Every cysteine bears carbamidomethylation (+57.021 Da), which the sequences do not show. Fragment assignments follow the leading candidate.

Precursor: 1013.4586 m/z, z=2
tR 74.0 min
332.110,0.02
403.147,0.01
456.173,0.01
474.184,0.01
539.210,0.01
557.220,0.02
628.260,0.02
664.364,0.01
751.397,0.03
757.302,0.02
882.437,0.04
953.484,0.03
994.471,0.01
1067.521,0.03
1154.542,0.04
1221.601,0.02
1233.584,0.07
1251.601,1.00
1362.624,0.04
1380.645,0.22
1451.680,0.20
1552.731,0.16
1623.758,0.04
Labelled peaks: {"b3": 332.110, "b4": 403.147, "b5-H2O": 456.173, "b5": 474.184, "b6-H2O": 557.220, "b7-H2O": 628.260, "y6": 664.364, "y7": 751.397, "b8-H2O": 757.302, "y8": 882.437, "y10": 1067.521, "y11": 1154.542, "y12-H2O": 1233.584, "y12": 1251.601, "y13-H2O": 1362.624, "y13": 1380.645, "y14": 1451.680, "y15": 1552.731, "y16": 1623.758}
Sequence: TDDAATAEPSNAMSSLTSTR
Estimated confidence: 0.99
Other possibilities: none
Modified residues: none | Chemical formula: C79H132N24O36S | Calculated monoisotopic mass: 2024.8957 Da | Explained intensity: 97% | Species: Toxoplasma gondii | Precursor neutral mass: 2024.903 Da

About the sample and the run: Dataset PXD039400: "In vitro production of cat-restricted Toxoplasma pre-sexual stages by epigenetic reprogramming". The study's record names Homo sapiens and Toxoplasma gondii RH. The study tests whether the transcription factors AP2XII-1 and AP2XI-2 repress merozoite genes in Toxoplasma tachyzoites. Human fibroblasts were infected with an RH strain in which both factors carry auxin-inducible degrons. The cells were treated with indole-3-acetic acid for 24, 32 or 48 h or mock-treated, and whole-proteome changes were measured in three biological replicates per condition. The peptides come from proteins digested with trypsin. The experiment used Q Exactive HF as its mass spectrometer.